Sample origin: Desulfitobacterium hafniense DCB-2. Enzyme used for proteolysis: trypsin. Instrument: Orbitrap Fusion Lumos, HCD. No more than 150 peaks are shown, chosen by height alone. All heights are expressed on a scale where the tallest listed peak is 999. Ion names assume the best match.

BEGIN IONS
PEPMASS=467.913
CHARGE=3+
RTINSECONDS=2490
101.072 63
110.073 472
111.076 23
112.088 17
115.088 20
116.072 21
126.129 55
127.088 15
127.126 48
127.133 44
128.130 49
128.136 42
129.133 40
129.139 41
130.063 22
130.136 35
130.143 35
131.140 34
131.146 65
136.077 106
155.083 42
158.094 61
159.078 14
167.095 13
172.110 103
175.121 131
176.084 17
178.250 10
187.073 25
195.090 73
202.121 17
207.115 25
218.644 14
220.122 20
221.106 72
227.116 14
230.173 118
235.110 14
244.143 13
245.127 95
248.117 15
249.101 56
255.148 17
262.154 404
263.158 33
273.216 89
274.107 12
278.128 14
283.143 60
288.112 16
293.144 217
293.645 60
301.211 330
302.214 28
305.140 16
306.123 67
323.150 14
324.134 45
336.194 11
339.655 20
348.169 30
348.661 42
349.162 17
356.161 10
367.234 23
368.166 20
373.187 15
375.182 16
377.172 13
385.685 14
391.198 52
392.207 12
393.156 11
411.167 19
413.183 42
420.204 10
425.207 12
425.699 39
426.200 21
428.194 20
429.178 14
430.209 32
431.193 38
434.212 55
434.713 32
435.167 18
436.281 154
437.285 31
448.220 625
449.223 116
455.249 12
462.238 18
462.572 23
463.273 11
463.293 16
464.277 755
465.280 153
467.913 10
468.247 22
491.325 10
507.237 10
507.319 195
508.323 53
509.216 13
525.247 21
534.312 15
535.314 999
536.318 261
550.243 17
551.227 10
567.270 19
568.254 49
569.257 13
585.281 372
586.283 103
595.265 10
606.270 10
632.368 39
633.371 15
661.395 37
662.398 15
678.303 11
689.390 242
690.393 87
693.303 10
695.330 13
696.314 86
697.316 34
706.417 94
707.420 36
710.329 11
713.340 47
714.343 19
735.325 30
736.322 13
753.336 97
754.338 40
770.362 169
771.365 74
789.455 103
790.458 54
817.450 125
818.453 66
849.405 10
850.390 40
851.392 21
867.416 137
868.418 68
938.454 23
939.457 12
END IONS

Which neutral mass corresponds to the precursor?
The calculation (m/z − 1.00728) × 3 returns 1400.717 Da.

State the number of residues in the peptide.
It contains 11 residues.

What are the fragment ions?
{"101.072": "Imm-Q", "110.073": "Imm-H", "111.076": "Imm-H iso1", "112.088": "Imm-R-NH3", "126.129": "reporter", "127.088": "int(PG-CO)", "127.126": "reporter", "127.133": "reporter", "128.130": "reporter", "128.136": "reporter", "129.133": "reporter", "129.139": "reporter", "130.136": "reporter", "130.143": "reporter", "131.140": "reporter", "131.146": "reporter", "136.077": "Imm-Y", "155.083": "int(PG)", "158.094": "y1-NH3+", "159.078": "int(GQ[Deamidated]-CO)", "167.095": "int(HG-CO)", "175.121": "y1+", "187.073": "int(GQ[Deamidated])", "195.090": "int(HG)", "207.115": "int(YA-CO)", "230.173": "tag ion", "235.110": "int(YA)", "244.143": "y2-H2O+", "245.127": "y2-NH3+", "262.154": "y2+", "263.158": "y2+ iso1", "273.216": "a1+", "274.107": "int(GQ[Deamidated]S)", "283.143": "int(PGQ)", "293.144": "y5++", "293.645": "y5++ iso1", "301.211": "b1+", "302.214": "b1+ iso1", "323.150": "int(GQH)", "324.134": "int(HGQ[Deamidated])", "348.169": "y6-H2O++", "348.661": "y6-NH3++", "349.162": "y6-NH3++ iso1", "373.187": "y3-H2O+", "377.172": "y7-NH3++", "385.685": "y7++", "391.198": "y3+", "411.167": "int(HGQ[Deamidated]S)", "420.204": "int(PGQH)", "425.207": "y8-H2O++", "425.699": "y8-NH3++", "426.200": "y8-NH3++ iso1", "430.209": "y4-H2O+", "431.193": "y4-NH3+", "434.212": "y8++", "434.713": "y8++ iso1", "436.281": "a2+", "437.285": "a2+ iso1", "448.220": "y4+", "449.223": "y4+ iso1", "462.238": "precursor-NH3+++", "462.572": "precursor-NH3+++ iso1", "464.277": "b2+", "465.280": "b2+ iso1", "467.913": "precursor+++", "507.319": "a3+", "508.323": "a3+ iso1", "535.314": "b3+", "536.318": "b3+ iso1", "567.270": "y5-H2O+", "568.254": "y5-NH3+", "569.257": "y5-NH3+ iso1", "585.281": "y5+", "586.283": "y5+ iso1", "606.270": "int(PGQHGQ[Deamidated])", "632.368": "b4+", "633.371": "b4+ iso1", "661.395": "a5+", "662.398": "a5+ iso1", "689.390": "b5+", "690.393": "b5+ iso1", "695.330": "y6-H2O+", "696.314": "y6-NH3+", "697.316": "y6-NH3+ iso1", "713.340": "y6+", "714.343": "y6+ iso1", "753.336": "y7-NH3+", "754.338": "y7-NH3+ iso1", "770.362": "y7+", "771.365": "y7+ iso1", "789.455": "a6+", "790.458": "a6+ iso1", "817.450": "b6+", "818.453": "b6+ iso1", "849.405": "y8-H2O+", "850.390": "y8-NH3+", "851.392": "y8-NH3+ iso1", "867.416": "y8+", "868.418": "y8+ iso1", "938.454": "y9+", "939.457": "y9+ iso1"}

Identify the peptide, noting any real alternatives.
[TMT6plex]-AYAPGQHGQ[Deamidated]SR (near certain)

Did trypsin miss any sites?
Count: 0.

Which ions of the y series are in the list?
y1, y2, y3, y4, y5, y6, y7, y8 and y9.